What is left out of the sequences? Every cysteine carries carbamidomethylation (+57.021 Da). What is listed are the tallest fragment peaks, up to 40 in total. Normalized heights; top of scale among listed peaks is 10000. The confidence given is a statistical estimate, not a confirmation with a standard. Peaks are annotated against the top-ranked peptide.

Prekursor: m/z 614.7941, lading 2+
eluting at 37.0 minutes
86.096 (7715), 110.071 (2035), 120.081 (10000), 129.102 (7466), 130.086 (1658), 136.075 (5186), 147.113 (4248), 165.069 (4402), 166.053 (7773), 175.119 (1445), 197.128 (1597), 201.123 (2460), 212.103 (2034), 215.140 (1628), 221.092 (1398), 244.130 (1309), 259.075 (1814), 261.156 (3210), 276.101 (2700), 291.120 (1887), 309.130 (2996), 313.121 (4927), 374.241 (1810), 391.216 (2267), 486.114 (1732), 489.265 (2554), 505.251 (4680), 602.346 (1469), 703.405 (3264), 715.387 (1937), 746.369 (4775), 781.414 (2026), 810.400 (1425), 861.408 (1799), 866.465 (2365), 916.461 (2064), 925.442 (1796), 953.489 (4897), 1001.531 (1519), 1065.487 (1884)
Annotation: y_1 147.11, y_2 261.16, y_3 374.24, y_4 489.27, y_5 602.35, y_6 703.41, y_7 866.47, y_8 953.49, b_2 276.10, y_1-18 129.10, y_1-17 130.09, y_2-17 244.13, b_2-64 212.10, b_2-17 259.08, imm(L/I) 86.10, imm(Y) 136.08
Putative peptide: M[+15.9949]QSYTLDLNK (highly likely)
Modifications: oxidation on M1 | Elemental formula: C52H85N13O19S | Mass error: -5.6 ppm | Bonds covered: 8 of 9 | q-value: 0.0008 | Protein match: Succinate dehydrogenase [ubiquinone] iron-sulfur subunit, mitochondrial (SMACR_00236, A0A8S9A4C7) | Position in protein: 69-78 | Organism: Sordaria macrospora | Measured neutral mass: 1227.574 Da | Order not fixed by the main ion series: M1-Q2

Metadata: The sample derives from Sordaria macrospora. Proteins were cut into peptides with trypsin.